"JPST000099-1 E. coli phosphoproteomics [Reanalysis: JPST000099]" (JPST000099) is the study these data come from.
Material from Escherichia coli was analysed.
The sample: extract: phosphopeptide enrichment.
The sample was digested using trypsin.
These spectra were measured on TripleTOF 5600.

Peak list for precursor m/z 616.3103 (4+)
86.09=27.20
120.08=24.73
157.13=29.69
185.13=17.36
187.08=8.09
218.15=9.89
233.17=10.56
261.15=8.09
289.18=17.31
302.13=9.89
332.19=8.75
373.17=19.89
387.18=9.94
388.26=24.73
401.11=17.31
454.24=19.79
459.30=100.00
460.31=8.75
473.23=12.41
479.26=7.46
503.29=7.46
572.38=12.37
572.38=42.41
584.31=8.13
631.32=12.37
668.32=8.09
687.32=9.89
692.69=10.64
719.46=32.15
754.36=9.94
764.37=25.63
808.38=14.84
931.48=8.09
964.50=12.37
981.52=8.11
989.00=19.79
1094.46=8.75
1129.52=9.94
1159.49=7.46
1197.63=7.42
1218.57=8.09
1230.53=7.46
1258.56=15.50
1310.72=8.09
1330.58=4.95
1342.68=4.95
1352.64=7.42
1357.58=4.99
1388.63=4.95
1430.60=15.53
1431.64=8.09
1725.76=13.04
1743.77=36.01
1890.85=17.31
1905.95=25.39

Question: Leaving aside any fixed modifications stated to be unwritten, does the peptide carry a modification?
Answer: No, nothing to report.

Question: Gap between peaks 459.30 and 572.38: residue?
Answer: Observed 113.08, residue mass 113.08, matched to leucine or isoleucine (L/I).

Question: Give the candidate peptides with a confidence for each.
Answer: AISDVADQQSHLSFDEFLAVAAK
Probability: 99%

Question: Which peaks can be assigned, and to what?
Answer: imm. L/I (86.09) | imm. F (120.08) | a2 (157.13) | b2 (185.13) | y2 (218.15) | y3 (289.18) | int SDV (302.13) | b4 (387.18) | y4 (388.26) | y5 (459.30) | y6 (572.38) | b13-17^2 (668.32) | y19^3 (692.69) | y7 (719.46) | y18^2 (989.00) | y11 (1197.63) | y12 (1310.72) | b13 (1352.64) | b16-18 (1725.76) | b16 (1743.77) | b17 (1890.85) | y17 (1905.95)